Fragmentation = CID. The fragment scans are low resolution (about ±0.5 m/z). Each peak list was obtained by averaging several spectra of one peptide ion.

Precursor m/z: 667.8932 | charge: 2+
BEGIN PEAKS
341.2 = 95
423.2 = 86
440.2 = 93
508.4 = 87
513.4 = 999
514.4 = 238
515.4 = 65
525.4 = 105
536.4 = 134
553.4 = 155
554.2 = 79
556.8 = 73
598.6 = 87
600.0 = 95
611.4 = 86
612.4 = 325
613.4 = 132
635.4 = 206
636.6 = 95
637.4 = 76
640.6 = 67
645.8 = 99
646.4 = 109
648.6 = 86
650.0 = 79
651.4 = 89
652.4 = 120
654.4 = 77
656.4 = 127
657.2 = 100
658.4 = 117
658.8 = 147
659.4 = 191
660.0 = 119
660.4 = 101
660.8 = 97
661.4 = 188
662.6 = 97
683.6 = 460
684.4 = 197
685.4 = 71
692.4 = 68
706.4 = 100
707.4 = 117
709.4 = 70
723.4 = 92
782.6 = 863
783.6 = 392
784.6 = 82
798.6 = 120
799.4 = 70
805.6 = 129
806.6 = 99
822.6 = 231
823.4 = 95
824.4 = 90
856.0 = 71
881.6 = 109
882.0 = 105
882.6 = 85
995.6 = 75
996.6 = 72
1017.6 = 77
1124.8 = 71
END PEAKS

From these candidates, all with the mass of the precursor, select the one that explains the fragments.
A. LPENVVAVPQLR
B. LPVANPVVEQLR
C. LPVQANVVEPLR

The answer is A, LPENVVAVPQLR.

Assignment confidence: confident
Marked peaks: 513.4 y4; 612.4 y5; 683.6 y6; 782.6 y7; 881.6 y8; 995.6 y9; 1124.8 y10; 611.4 y11^2+; 553.4 b5; 652.4 b6; 723.4 b7; 822.6 b8; 536.4 b5-NH3; 635.4 b6-NH3; 706.4 b7-NH3; 805.6 b8-NH3; 525.4 a5; 514.4 y4 isotope; 613.4 y5 isotope; 636.6 b6-NH3 isotope; 684.4 y6 isotope; 783.6 y7 isotope; 823.4 b8 isotope